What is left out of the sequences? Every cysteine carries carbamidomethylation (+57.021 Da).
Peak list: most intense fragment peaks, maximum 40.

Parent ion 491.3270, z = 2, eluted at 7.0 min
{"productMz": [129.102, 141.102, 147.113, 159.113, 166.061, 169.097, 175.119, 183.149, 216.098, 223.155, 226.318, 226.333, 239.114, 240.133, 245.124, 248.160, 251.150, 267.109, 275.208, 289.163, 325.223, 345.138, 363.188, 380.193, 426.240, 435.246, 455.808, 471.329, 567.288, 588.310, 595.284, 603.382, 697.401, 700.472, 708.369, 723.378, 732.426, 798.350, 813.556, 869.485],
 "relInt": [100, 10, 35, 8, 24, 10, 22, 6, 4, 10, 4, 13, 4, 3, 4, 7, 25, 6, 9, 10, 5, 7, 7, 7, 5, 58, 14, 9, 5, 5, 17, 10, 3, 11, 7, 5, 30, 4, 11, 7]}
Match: APLTKPVKK - firm
Modified residues: none | Calculated mass: 980.6383 Da | Bond coverage: 6 of 8 | From protein: Cell cycle exit and neuronal differentiation protein 1 (Cend1, Q5FVI4) | Organism: Rattus norvegicus | Stretches of unproven order: T4-K5, P6-V7
Assignments:
129.102,y1-18
141.102,a2
147.113,y1
169.097,b2
275.208,y2
325.223,internal KPV
455.808,y8^2
471.329,y4
700.472,y6
813.556,y7
Apparently also in the isolation window: IHETNLKK (2+, m/z 491.79): b2 251.150, b3 380.193, b5 595.284, y5 603.382, b6 708.369, y6 732.426, y7 869.485

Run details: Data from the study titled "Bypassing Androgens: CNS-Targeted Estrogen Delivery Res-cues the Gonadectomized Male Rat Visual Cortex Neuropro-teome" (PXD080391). Organism: Rattus norvegicus. Sample conditions: strain: Brown Norway; material: visual cortex. Enzyme: trypsin. Source instrument: Orbitrap Exploris 480.